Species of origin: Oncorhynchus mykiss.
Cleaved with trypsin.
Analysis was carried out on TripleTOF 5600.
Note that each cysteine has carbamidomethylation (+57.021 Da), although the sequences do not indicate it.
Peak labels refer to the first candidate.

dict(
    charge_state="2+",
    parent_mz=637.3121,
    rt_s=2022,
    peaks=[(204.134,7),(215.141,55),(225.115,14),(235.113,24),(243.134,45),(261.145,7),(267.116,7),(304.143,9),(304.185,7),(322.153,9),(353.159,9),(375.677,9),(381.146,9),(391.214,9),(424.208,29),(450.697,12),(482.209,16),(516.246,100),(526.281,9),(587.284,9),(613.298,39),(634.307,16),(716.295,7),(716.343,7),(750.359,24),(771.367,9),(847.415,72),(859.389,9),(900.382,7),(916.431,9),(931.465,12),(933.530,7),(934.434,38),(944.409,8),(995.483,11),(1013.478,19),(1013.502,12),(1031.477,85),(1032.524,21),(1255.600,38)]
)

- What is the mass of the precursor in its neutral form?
  (m/z − 1.00728) × 2 = 1272.610 Da.

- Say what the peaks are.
  261.15 -> y2 +EL, 613.30 -> y6, 750.36 -> y7 +H, 375.68 -> y7^2, 847.42 -> y8 +P, 424.21 -> y8^2, 934.43 -> y9 +S, 1031.48 -> y10 +P, 516.25 -> y10^2, 243.13 -> b2 +EL, 1013.48 -> b10, 916.43 -> y9-H2O, 995.48 -> b10-H2O, 215.14 -> a2, 304.14 -> SPH-H2O internal, 322.15 -> SPH internal, 353.16 -> HSAG internal

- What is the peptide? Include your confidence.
    ELPSPHSAGHEL [99%]

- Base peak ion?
  The peak at m/z 516.246 is assigned to y10^2, which represents the last 10 residues (PSPHSAGHEL), charge 2+.

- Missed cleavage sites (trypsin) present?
  None present.

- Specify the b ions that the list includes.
  b2 and b10.

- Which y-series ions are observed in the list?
  y2, y6, y7, y8, y9 and y10.